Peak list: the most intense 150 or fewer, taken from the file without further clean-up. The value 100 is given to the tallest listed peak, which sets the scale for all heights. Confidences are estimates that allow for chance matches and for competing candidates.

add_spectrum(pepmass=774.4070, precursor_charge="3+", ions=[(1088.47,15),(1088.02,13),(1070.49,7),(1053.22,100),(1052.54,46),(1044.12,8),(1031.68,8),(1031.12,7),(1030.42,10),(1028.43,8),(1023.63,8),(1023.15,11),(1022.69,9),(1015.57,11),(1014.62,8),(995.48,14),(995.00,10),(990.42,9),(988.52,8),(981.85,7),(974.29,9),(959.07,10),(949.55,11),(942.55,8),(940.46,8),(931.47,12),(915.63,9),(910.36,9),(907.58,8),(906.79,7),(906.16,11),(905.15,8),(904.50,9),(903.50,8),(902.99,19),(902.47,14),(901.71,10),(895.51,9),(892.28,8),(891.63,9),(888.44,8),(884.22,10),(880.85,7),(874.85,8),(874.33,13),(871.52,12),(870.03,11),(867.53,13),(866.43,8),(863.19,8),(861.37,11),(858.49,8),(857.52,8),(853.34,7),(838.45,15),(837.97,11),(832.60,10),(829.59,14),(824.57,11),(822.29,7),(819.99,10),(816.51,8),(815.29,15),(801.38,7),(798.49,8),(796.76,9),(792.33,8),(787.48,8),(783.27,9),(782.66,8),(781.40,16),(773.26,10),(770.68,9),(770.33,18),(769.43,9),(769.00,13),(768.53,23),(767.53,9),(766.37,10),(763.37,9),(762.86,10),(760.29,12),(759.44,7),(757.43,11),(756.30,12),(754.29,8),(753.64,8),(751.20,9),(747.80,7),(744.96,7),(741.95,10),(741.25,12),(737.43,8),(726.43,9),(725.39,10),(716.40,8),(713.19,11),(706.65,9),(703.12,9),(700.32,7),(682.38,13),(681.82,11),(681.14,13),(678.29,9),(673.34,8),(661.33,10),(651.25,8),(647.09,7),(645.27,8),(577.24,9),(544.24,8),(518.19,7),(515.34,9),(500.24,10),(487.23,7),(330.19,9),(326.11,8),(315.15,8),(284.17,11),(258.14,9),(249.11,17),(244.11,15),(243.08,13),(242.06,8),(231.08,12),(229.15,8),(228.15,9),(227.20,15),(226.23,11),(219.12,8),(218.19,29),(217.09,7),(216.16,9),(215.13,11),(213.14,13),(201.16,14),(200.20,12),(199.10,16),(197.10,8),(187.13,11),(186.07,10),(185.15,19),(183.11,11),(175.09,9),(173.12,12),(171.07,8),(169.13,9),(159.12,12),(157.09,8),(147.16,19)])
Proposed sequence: TRLEQEIATYRSLLEGQDAK, probability 0.99
Modified residues: none | Intensity explained: 12% | Measured neutral mass: 2320.199 Da
Peak assignments: 147.16 y(1); 218.19 y(2); 518.19 y(5); 760.29 y(7); 258.14 b(2); 781.40 b(13)^2; 837.97 b(14)^2; 995.00 b(17)^2; 1052.54 b(18)^2; 1088.02 b(19)^2; 942.55 y(9)-H2O; 500.24 b(4) or y(5)-H2O; 902.47 b(15)^2 or y(16)-H2O^2

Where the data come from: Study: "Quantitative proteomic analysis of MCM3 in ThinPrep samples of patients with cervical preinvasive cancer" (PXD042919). The sample was taken from Homo sapiens. Conditions of this sample: material: cervical cytology cells (ThinPrep liquid-based sample); method: Orbitrap Fusion Lumos, DDA. Peptides were generated by digestion with trypsin. Fragment m/z values are accurate only to about 0.5.